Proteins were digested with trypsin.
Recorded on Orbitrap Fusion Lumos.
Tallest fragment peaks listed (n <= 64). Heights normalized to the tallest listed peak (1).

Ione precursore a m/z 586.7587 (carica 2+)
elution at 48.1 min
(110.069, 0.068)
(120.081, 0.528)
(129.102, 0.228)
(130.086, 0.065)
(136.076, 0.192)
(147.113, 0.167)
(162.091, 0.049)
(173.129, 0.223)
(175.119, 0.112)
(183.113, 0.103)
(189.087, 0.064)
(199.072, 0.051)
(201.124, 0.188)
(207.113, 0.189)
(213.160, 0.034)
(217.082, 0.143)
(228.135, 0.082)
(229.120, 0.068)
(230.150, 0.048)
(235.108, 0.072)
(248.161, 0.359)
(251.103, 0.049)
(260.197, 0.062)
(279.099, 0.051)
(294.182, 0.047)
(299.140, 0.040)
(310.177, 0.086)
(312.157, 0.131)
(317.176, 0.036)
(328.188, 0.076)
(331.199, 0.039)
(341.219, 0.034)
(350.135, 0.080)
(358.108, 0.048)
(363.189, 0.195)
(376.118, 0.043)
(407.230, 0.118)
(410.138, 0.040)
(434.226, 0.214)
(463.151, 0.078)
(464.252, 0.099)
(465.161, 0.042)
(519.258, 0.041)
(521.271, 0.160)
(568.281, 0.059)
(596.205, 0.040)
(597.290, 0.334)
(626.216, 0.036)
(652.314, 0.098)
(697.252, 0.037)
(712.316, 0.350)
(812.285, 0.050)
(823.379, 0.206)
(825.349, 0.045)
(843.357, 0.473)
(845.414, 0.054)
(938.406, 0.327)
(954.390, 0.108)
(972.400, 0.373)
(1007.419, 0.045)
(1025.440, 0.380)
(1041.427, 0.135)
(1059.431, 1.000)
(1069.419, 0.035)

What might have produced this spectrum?
FSDGNMGGPYK (high, 99%)

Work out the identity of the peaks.
120.081  imm F
129.102  y1-H2O
130.086  y1-NH3
136.076  imm Y
147.113  y1
207.113  a2
235.108  b2
310.177  y2
350.135  b3
407.230  y3
464.252  y4
521.271  y5
652.314  y6
823.379  y8
938.406  y9
1007.419  y10-H2O
1025.440  y10

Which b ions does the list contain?
b2 and b3.

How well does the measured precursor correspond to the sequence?
Calculation gives m/z 586.7557, hence an error of +5.1 ppm.